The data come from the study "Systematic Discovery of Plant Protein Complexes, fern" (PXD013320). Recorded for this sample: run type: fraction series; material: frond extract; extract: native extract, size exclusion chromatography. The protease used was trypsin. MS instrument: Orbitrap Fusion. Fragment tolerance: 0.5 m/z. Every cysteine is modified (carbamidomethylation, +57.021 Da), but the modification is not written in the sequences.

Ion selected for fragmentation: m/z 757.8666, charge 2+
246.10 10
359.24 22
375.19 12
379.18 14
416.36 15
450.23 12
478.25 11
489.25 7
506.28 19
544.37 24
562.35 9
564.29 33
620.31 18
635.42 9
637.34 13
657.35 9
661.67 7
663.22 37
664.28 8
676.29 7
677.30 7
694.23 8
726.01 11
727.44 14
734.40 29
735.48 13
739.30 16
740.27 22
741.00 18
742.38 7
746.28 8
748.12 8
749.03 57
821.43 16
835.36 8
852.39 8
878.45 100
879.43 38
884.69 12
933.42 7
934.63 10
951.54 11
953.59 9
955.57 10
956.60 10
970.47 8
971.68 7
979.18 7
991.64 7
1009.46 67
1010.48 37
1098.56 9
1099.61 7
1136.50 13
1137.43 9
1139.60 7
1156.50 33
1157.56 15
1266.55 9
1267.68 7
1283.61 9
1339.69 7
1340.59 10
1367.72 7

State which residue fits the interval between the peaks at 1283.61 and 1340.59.
That is a gap of 56.98, so it matches glycine (G) (residue mass 57.02).

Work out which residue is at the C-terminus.
R (arginine).

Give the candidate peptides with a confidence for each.
MNLFMGSAVNAFGR, confident, 99%

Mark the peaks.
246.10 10 b(2)
359.24 22 b(3)
375.19 12 ?
379.18 14 y(3)
416.36 15 ?
450.23 12 y(4)
478.25 11 a(4)
489.25 7 b(4)-NH3
506.28 19 b(4)
544.37 24 ?
562.35 9 ?
564.29 33 y(5)
620.31 18 b(5)-NH3
635.42 9 y(12)++
637.34 13 b(5)
657.35 9 ?
661.67 7 ?
663.22 37 y(6)
664.28 8 y(6) M+1
676.29 7 b(6)-H2O
677.30 7 ?
694.23 8 b(6)
726.01 11 ?
727.44 14 ?
734.40 29 y(7)
735.48 13 y(7) M+1
739.30 16 ?
740.27 22 ?
741.00 18 ?
742.38 7 ?
746.28 8 ?
748.12 8 ?
749.03 57 prec-H2O++
821.43 16 y(8)
835.36 8 b(8)-NH3
852.39 8 b(8)
878.45 100 y(9)
879.43 38 y(9) M+1
884.69 12 ?
933.42 7 b(9)-H2O
934.63 10 ?
951.54 11 b(9)
953.59 9 ?
955.57 10 ?
956.60 10 ?
970.47 8 ?
971.68 7 ?
979.18 7 ?
991.64 7 ?
1009.46 67 y(10)
1010.48 37 y(10) M+1
1098.56 9 ?
1099.61 7 ?
1136.50 13 b(11)
1137.43 9 b(11) M+1
1139.60 7 y(11)-NH3
1156.50 33 y(11)
1157.56 15 y(11) M+1
1266.55 9 b(12)-NH3
1267.68 7 b(12)-NH3 M+1
1283.61 9 b(12)
1339.69 7 ?
1340.59 10 b(13)
1367.72 7 ?

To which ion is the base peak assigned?
The peak at m/z 878.45 is y(9): the last 9 residues (GSAVNAFGR), charge 1+.

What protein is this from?
Lipoxygenase (KP509_38G012900, A0A8T2Q1X5), residues 319 to 332.